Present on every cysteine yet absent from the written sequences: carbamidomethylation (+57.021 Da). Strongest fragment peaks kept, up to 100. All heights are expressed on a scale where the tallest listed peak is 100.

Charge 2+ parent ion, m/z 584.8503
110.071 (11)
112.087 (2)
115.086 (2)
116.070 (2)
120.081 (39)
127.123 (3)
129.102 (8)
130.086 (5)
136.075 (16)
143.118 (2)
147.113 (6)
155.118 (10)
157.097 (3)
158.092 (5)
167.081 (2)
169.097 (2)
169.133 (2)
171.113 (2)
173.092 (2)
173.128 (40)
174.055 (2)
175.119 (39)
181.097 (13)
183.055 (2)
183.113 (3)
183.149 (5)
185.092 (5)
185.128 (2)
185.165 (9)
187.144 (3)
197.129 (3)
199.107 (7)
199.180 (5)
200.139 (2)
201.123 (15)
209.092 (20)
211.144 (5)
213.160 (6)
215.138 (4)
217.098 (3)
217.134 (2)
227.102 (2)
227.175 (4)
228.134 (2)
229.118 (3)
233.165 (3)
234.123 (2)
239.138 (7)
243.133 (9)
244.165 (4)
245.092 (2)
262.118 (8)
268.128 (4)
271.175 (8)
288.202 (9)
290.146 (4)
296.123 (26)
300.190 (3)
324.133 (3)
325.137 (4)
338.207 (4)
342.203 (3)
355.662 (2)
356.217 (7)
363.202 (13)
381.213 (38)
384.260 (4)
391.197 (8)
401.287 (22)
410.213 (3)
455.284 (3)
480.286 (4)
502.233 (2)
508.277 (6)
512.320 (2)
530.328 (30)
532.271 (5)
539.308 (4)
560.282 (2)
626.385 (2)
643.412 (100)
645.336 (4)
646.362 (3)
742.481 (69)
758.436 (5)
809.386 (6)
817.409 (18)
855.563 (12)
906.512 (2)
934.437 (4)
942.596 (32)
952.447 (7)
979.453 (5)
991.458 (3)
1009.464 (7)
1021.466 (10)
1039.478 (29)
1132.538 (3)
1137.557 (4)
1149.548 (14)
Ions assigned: y(1) = 175.119, y(2) = 288.202, y(3) = 401.287, y(4) = 530.328, y(5) = 643.412, y(6) = 742.481, y(7) = 855.563, y(8) = 942.596, b(2) = 227.102, y(1)-NH3 = 158.092, y(2)-NH3 = 271.175, y(3)-NH3 = 384.260, y(4)-H2O = 512.320, y(5)-NH3 = 626.385, b(2)-H2O = 209.092, b(3)-H2O = 296.123, b(5)-H2O = 508.277, a(2) = 199.107, internal PS-CO = 157.097, internal PS-H2O = 167.081, internal SL-CO = 173.128, internal SL-H2O = 183.113, internal PS = 185.092, internal LV-CO = 185.165, internal LL-CO = 199.180, internal SL = 201.123, internal LV = 213.160, internal LE-CO = 215.138, internal LL = 227.175, internal LE = 243.133, internal SLV = 300.190, internal LEL-H2O = 338.207, internal VLE = 342.203, internal LEL = 356.217, internal LVLE = 455.284, imm R-NH3 = 112.087
Call: EPSLVLELLR
Confidence: secure
Calculated monoisotopic mass: 1167.6863 Da | Precursor error: -0.2 ppm | Intensity explained: 56% | Backbone bonds with an ion: 8 of 9 | Precursor neutral mass: 1167.686 Da

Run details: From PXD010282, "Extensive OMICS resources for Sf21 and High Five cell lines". Organisms in this study: Spodoptera frugiperda and Trichoplusia ni. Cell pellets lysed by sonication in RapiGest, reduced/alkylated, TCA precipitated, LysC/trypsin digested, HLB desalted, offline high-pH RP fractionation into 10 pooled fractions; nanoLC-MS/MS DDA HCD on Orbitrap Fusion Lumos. The sample: strain: Sf21; material: cells; extract: tryptic peptides, high pH reversed-phase prefractionated; method: MaxQuant Andromeda peak list, HCD FTMS. Proteolysis was carried out with trypsin. The peak lists were processed by MaxQuant, which moves fragments of known charge to their 1+ m/z.